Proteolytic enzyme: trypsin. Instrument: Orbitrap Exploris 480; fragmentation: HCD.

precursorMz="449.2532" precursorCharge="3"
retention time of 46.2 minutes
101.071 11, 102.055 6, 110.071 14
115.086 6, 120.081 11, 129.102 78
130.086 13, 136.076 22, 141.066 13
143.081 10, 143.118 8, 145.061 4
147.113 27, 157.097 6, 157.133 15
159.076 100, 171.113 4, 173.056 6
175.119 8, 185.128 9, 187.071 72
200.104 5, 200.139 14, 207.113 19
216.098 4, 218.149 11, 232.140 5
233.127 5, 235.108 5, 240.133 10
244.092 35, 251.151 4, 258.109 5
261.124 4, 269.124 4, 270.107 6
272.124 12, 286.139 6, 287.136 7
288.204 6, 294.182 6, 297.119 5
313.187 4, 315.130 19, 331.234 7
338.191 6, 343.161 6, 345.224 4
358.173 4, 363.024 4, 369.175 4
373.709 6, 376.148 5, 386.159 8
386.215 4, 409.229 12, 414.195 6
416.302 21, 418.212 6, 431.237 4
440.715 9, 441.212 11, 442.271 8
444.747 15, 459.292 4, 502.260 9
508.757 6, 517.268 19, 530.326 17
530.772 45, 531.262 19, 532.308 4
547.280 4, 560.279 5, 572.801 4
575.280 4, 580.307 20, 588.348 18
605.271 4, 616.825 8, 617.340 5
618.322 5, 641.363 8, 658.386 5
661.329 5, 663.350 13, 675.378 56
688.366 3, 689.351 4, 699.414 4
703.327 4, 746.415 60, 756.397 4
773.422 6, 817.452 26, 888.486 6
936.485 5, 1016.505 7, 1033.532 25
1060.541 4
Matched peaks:
y1 +K 147.113
y2 +A 218.149
y3 +L 331.234
y4 +Q 459.292
y5 +A 530.326
y6 +Q 658.386
y7 +D 773.422
y8 +Y 936.485
y9 +P 1033.532
y9^2 517.268
b2 +LA 185.128
b6 688.366
y1-18 129.102
y1-17 130.086
y2-18 200.139
y6-17 641.363
y9-17 1016.505
y9-17^2 508.757
y10-17^2 572.801
a2 157.133
Imm-Q 101.071
Imm-Y 136.076
Match: LAKPYDQAQLAK (99%)
Chemical formula: C61H100N16O18 | Monoisotopic mass: 1344.7402 Da | Bond coverage: 10 of 11 | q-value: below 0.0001 | Precursor neutral mass: 1344.738 Da | Order taken from the database: L1-A2
Another precursor seems to contribute: DAVGDAAASGDLRK/3 at m/z 449.23, with b2 187.071, b3 286.139, b4 343.161, y5 588.348, y6 675.378, y7 746.415, y8 817.452, y9 888.486, y11 1060.541